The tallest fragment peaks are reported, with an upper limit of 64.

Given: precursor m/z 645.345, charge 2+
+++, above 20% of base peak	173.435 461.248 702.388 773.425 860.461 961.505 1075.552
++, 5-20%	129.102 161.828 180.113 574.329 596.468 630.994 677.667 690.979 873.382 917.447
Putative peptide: ITNTSAQITGQR
Assignment confidence: 99%
Mods: none
Elemental formula: C52H92N18O20
Explained intensity: 49%
Bonds covered: 7 of 11
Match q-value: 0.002
Neutral mass: 1288.675 Da
Interpreted peaks: 461.248 -> y(4) | 574.329 -> y(5) | 702.388 -> y(6) | 773.425 -> y(7) | 860.461 -> y(8) | 961.505 -> y(9) | 1075.552 -> y(10)

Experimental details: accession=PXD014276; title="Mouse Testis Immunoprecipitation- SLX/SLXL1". The analysed material came from Mus musculus. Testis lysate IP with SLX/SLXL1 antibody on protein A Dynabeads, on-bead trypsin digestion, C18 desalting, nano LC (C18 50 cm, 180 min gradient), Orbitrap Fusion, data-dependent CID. Recorded for this sample: material: testis lysate; treatment: SLX/SLXL1 antibody immunoprecipitation. The proteins were cleaved with trypsin. Dissociation method: HCD.